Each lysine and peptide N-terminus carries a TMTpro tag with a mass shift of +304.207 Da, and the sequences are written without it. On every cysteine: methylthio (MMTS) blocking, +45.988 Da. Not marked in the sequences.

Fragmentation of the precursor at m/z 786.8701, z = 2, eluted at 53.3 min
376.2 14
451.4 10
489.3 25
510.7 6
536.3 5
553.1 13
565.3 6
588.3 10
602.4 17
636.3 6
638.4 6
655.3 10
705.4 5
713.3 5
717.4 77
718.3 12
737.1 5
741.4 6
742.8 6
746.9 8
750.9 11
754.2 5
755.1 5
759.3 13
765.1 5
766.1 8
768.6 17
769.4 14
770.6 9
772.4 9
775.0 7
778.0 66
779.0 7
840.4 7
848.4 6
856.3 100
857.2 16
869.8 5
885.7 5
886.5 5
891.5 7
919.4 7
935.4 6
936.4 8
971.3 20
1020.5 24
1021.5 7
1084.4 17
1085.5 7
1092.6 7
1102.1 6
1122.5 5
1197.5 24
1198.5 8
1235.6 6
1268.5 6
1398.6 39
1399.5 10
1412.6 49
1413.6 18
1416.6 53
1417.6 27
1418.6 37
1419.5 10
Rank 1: ALLDSSENCDR
Probability: 99%
PTMs: only the fixed ones | Molecular formula: C56[13C]7H106N16[15N]2O24S2 | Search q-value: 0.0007 | Taxon: Homo sapiens | Neutral mass: 1571.726 Da | Order taken from the database: N8-D10
Annotated peaks:
y(4): 553.1
y(7): 856.3
y(8): 971.3
y(9): 1084.4
y(10): 1197.5
b(1): 376.2
b(2): 489.3
b(3): 602.4
b(4): 717.4
b(6): 891.5
b(7): 1020.5
b(10): 1398.6
parent-H2O++: 778.0
b(4) M+1: 718.3
y(7) M+1: 857.2
b(7) M+1: 1021.5
y(9) M+1: 1085.5
y(10) M+1: 1198.5
b(10) M+1: 1399.5

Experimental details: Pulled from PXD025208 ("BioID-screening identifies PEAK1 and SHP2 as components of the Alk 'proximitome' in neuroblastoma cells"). Biological source: Homo sapiens. The proteins were cleaved with trypsin. Fragmentation was carried out by CID, with Orbitrap Fusion Lumos as the instrument. MS2 resolution: low (0.5 m/z tolerance).